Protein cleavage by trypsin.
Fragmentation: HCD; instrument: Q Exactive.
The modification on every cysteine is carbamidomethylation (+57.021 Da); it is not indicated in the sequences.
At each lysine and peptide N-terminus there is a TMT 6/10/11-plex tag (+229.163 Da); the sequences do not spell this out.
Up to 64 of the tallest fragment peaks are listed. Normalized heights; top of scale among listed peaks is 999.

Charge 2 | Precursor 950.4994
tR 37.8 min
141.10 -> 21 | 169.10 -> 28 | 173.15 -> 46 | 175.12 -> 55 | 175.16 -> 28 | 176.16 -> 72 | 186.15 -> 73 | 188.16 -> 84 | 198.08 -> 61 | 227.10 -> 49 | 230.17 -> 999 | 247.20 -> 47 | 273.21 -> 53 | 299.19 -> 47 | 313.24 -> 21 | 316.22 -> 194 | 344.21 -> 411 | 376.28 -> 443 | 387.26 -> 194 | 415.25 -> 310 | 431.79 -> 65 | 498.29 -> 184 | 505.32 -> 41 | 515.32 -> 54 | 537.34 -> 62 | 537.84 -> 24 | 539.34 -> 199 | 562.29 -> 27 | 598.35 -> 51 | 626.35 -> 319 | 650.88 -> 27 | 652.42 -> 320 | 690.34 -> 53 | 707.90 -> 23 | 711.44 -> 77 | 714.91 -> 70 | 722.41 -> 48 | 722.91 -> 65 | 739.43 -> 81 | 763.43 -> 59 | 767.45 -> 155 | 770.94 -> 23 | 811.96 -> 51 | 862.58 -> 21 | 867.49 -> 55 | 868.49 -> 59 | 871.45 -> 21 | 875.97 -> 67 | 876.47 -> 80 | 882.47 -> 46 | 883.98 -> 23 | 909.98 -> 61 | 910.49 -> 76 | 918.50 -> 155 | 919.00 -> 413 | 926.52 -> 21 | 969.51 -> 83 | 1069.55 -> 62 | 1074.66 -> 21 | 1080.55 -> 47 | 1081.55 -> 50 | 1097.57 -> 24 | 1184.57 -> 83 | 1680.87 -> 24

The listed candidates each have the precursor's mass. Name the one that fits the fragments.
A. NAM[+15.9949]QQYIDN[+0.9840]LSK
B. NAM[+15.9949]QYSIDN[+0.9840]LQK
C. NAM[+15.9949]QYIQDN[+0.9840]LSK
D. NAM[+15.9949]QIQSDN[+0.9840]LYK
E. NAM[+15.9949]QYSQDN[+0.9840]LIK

Chosen: D (NAM[+15.9949]QIQSDN[+0.9840]LYK). Per candidate, the matched b and y ions number 5 for A, 5 for B, 5 for C, 11 for D and 5 for E.

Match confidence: 99%
Ion assignments: 230.17: whole tag, 316.22: a1, 344.21: b1, 376.28: y1, 387.26: a2, 415.25: b2, 498.29: b3-CH4SO, 539.34: y2, 562.29: b3, 626.35: b4-CH4SO, 652.42: y3, 690.34: b4, 739.43: b5-CH4SO, 767.45: y4, 867.49: b6-CH4SO, 868.49: b6-CH4SO M+1, 882.47: y5, 918.50: prec-CH4SO^2+, 969.51: y6, 1069.55: b8-CH4SO, 1080.55: y7-NH3, 1081.55: y7-NH3 M+1, 1097.57: y7, 1184.57: b9-CH4SO